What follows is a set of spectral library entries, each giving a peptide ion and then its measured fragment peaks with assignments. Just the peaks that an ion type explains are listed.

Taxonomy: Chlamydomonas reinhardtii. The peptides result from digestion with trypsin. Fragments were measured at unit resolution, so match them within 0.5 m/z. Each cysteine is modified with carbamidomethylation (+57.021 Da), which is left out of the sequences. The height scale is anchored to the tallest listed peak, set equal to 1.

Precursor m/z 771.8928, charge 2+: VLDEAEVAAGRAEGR
mass=232.20;height=0.158 [y2]  mass=344.22;height=0.088 [y3-NH3]  mass=443.73;height=0.198 [y9^2]  mass=508.54;height=0.073 [y10^2]  mass=528.34;height=0.078 [b5]
mass=544.05;height=0.316 [y11^2]  mass=599.46;height=0.201 [y12-H2O^2]  mass=608.46;height=1.000 [y12^2]  mass=628.41;height=0.117 [y6-NH3]  mass=656.52;height=0.139 [b13^2]
mass=657.37;height=0.268 [b6]  mass=666.03;height=0.173 [y13^2]  mass=699.43;height=0.124 [y7-NH3]  mass=827.42;height=0.075 [b8]  mass=869.59;height=0.134 [y9-NH3]
mass=886.58;height=0.077 [y9]  mass=955.62;height=0.091 [b10]  mass=998.59;height=0.080 [y10-NH3]  mass=1015.61;height=0.073 [y10]  mass=1311.78;height=0.333 [b13]
mass=1312.81;height=0.188 [b13 13C]  mass=1368.82;height=0.098 [b14]
How sure: very high